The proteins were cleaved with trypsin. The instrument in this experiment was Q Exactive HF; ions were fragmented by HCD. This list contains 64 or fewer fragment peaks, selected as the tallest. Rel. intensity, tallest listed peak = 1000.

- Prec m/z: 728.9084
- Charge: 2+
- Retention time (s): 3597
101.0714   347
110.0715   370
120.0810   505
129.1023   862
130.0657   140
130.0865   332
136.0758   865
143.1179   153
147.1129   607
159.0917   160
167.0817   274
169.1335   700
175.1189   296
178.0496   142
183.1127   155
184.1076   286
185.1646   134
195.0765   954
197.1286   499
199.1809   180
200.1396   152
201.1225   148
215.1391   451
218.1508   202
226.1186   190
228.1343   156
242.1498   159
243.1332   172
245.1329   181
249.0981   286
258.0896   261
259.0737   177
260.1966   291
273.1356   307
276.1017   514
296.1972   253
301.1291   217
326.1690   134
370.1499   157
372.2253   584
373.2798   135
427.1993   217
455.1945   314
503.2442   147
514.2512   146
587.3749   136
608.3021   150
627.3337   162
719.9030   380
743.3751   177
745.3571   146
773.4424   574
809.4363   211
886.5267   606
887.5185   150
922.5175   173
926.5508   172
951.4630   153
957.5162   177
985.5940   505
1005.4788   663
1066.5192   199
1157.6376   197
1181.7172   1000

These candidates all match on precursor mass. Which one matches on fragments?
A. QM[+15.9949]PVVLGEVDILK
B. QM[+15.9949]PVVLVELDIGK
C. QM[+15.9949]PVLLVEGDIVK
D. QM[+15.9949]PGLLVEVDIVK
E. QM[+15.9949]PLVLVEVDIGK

QM[+15.9949]PVVLGEVDILK, option A.

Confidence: secure
Interpreted peaks:
* 101.0714 = a1
* 129.1023 = y1-H2O
* 130.0865 = y1-NH3
* 147.1129 = y1
* 258.0896 = b2-H2O
* 259.0737 = b2-NH3
* 260.1966 = y2
* 276.1017 = b2
* 296.1972 = internal PVV
* 373.2798 = y3
* 455.1945 = b4-NH3
* 587.3749 = y5
* 719.9030 = precursor-H2O^2
* 773.4424 = y7
* 886.5267 = y8
* 985.5940 = y9
* 1066.5192 = b10-H2O
* 1181.7172 = y11